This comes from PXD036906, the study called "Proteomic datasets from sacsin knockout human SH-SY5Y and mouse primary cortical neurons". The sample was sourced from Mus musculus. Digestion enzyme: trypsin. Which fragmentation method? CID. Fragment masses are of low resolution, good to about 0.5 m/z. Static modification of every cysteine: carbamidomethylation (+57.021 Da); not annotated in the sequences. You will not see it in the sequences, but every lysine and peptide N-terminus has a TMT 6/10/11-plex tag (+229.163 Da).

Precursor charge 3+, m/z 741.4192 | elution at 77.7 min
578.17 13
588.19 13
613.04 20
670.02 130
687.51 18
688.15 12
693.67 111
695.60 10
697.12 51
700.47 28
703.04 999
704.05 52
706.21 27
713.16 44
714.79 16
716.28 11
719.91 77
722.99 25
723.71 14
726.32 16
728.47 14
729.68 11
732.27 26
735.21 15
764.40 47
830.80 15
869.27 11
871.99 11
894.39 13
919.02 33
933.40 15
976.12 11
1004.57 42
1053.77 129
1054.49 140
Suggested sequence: EKPDSVDGLQPLVNGVP - 90%
Modifications: only the fixed ones; Elemental formula: C93[13C]8H166N22[15N]2O31; Mass error: -0.1 ppm; Share of listed intensity explained: 13%; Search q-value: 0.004; Protein: Fragile X messenger ribonucleoprotein 1 (Fmr1, P35922); Residues: 598-614; Species: Mus musculus
Peak assignments: 700.47 -> b9++, 764.40 -> b10++, 919.02 -> b13++, 1004.57 -> b15++, 1054.49 -> b16++